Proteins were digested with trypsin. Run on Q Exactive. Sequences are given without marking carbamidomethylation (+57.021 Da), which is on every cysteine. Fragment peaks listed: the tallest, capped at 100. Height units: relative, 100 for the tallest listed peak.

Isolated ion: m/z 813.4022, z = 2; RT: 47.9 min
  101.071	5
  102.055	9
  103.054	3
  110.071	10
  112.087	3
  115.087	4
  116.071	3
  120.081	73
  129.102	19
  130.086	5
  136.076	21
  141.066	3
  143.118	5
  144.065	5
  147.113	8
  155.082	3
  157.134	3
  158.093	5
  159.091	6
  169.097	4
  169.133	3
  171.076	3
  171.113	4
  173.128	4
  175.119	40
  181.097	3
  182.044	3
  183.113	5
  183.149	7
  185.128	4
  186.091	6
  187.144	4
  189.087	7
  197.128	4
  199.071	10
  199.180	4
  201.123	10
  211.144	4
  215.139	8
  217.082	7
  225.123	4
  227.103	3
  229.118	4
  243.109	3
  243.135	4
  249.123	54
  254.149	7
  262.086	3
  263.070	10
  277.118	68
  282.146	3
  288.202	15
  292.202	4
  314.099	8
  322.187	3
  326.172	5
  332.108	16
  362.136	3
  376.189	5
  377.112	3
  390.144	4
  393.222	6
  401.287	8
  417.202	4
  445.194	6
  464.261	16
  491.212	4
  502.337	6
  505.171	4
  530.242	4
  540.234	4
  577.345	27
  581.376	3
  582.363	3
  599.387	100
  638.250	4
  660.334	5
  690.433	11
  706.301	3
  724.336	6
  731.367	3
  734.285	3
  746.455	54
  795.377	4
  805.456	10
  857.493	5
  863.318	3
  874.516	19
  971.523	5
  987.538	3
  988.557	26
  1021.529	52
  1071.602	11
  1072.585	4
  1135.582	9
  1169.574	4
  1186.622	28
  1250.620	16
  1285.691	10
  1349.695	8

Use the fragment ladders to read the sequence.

The precursor m/z of 813.4022 at charge 2+ translates to a neutral mass of 1624.790 Da.

y series (read from the C-terminus; start 19.018, water plus a proton):
y1 175.119: +156.101 = R
y2 288.202: +113.083 = L/I
y3 401.287: +113.085 = L/I
y4 502.337: +101.050 = T
y5 599.387: +97.050 = P
y6 746.455: +147.068 = F
y7 874.516: +128.061 = Q
y8 988.557: +114.041 = N
y9 1135.582: +147.025 = M(+15.99)
y10 1250.620: +115.038 = D
y11 1349.695: +99.075 = V
Beyond the last y ion, up to the whole peptide (MH+): 276.10 = possibly E + F (order not shown)

Here is the b series, read from the N-terminus and starting from a proton (1.007):
b2 277.118: +276.111 = possibly E + F (order not shown)
b3 376.189: +99.071 = V
b4 491.212: +115.023 = D
b5 638.250: +147.038 = M(+15.99)

These steps get as far as [276.111 Da]VDM(+15.99)NQFPTLLR, leaving the gaps open. Leu and Ile weigh the same, so both are written L.

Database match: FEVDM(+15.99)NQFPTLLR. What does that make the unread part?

Gap 276.111 -> FE (276.111)
The whole peptide comes to 1624.792 Da, against 1624.790 measured.

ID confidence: 99%
Assignments:
y1	175.12
y2	288.20
y3	401.29
y4	502.34
y5	599.39
y6	746.46
y7	874.52
y8	988.56
y9	1135.58
y10	1250.62
y11	1349.70
b2	277.12
b3	376.19
b4	491.21
b5	638.25
y1-NH3	158.09
y5-H2O	581.38
y5-NH3	582.36
y7-NH3	857.49
y8-NH3	971.52
y10-CH4SO	1186.62
y11-CH4SO	1285.69
b6-H2O	734.29
b7-NH3	863.32
a2	249.12
int. TL-CO	187.14
int. TL-H2O	197.13
int. EV-CO	201.12
int. TL	215.14
int. EV	229.12
int. NQ	243.11
int. M(+15.99)N	262.09
int. DM(+15.99)	263.07
int. VDM(+15.99)	362.14
int. DM(+15.99)N	377.11
int. M(+15.99)NQ	390.14
int. DM(+15.99)NQ	505.17
Q immonium	101.07
E immonium	102.06
R-NH3 immonium	112.09
F immonium	120.08